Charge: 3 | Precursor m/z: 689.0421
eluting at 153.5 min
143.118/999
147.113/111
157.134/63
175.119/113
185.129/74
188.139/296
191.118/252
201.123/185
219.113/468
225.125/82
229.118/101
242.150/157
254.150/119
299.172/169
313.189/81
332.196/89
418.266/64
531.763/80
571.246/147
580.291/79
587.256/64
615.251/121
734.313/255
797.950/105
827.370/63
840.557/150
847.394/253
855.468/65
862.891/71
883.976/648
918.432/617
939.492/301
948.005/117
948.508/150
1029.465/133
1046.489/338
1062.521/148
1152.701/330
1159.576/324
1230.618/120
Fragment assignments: 147.11 y1; 418.27 y4; 840.56 y8; 1152.70 y11; 797.95 y15 2+; 855.47 y16 2+; 883.98 y17 2+; 948.01 y18 2+; 299.17 b2; 201.12 y4-NH3 2+; 939.49 y18-NH3 2+; 143.12 a1; 157.13 internal-IA-CO; 185.13 internal-IA; 191.12 internal-FA-CO; 219.11 internal-FA; 948.51 y18 2+ iso1
Candidate peptides:
* (cam)-LQGDFASHPSQPLVIASLK - 35%
* another sequence or form - 65%
Observed mass: 2064.104 Da

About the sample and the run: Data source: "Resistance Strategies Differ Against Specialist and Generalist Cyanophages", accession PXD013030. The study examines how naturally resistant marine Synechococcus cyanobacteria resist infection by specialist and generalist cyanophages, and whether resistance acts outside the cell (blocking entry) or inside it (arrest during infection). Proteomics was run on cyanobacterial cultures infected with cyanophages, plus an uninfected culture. Conditions of this sample: organism: Synechococcus; treatment: cyanophage infection. Proteolysis was carried out with trypsin. Instrument = Q Exactive; fragmentation = HCD.